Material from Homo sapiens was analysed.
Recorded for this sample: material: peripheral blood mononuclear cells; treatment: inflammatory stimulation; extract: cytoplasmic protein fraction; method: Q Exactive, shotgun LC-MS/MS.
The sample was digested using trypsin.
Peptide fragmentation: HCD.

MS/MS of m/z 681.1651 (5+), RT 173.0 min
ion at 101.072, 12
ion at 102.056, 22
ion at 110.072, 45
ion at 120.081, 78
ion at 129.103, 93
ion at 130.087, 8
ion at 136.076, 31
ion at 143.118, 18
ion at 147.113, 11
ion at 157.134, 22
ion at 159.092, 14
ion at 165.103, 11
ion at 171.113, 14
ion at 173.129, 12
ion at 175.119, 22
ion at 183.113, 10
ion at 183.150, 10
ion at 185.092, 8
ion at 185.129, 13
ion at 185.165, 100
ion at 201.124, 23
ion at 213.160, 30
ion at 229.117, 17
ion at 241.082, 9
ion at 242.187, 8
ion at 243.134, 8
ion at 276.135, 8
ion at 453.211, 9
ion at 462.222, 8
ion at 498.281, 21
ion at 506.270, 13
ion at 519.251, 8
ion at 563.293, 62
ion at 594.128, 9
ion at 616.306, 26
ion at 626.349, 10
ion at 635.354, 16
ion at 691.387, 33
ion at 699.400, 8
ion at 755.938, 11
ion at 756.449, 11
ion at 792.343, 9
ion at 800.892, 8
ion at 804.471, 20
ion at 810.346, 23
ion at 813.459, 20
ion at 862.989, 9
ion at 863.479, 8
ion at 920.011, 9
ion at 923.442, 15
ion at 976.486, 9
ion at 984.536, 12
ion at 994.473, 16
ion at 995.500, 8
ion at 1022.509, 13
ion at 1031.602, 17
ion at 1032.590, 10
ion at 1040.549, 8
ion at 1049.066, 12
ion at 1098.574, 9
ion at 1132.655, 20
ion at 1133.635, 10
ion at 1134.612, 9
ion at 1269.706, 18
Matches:
  VIEVSHWGNIAVEENVDLKHTGAVLKGPFSR | secure, 99%
Chemical formula: C153H241N43O45
Calculated mass: 3400.7892 Da
Intensity explained: 65%
Bond coverage: 18 of 30
Species: Homo sapiens
Observed mass: 3400.789 Da
Fragment ions:
185.165,a2
120.081,imm F
563.293,y5
110.072,imm H
691.387,y6
213.160,b2
201.124,internal-EV-CO
175.119,y1
157.134,internal-IA-CO
102.056,imm E
804.471,y7
1132.655,y11
813.459,y15^2
143.118,internal-AV-CO
1269.706,y12
1031.602,y10
229.117,internal-EV
994.473,b18-NH3^2
635.354,y12^2
171.113,internal-AV
159.092,imm W
185.129,internal-IA
1022.509,b9
506.270,y4
984.536,y18^2
1049.066,y19^2
755.938,y14^2
626.349,y12-H2O^2
1098.574,y20^2
453.211,internal-EVSH
862.989,y16^2
920.011,y17^2
242.187,internal-LK
699.400,y13^2
1040.549,y19-NH3^2
243.134,internal-IE